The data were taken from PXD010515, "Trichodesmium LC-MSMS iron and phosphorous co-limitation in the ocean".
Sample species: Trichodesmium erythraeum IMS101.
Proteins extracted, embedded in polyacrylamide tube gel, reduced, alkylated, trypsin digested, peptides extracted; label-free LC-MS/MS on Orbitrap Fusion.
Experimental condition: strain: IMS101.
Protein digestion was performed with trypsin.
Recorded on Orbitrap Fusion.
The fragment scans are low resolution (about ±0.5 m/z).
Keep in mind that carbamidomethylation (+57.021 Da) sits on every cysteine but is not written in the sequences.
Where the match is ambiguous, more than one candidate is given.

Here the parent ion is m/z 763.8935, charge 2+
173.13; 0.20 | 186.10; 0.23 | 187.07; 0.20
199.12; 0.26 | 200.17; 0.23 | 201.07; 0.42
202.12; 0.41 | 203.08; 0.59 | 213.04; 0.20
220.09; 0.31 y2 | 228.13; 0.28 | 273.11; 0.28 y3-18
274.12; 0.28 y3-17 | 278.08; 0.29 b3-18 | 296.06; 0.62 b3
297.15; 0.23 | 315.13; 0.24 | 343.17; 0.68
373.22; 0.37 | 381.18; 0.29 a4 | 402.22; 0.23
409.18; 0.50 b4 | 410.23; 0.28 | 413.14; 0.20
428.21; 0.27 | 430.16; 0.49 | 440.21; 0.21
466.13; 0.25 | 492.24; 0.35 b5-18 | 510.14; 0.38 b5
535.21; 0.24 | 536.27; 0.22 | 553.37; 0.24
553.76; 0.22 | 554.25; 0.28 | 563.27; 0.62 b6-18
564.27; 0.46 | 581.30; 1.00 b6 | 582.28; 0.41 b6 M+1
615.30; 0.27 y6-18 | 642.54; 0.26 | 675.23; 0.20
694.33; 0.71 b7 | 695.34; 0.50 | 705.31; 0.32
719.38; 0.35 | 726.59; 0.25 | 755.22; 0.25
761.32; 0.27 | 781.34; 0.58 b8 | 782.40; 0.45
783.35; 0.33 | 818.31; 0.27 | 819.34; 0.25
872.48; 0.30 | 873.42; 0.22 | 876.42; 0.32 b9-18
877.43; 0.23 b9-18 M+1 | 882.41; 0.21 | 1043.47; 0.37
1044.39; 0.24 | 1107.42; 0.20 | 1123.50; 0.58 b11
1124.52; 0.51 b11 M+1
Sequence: ASHITALSLNDLANS (99%)
PTMs: none | Formula: C64H107N19O24 | Precursor error: -0.8 ppm | Intensity explained: 39% | Bond coverage: 8 of 14 | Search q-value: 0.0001 | Protein match: Glycosyl transferase, group 1 (Tery_2168, Q113C3) | Location: 1756-1770 | Precursor neutral mass: 1525.772 Da | Stretches of unproven order: A1-H3, L9-D11, L12-A13, N14-S15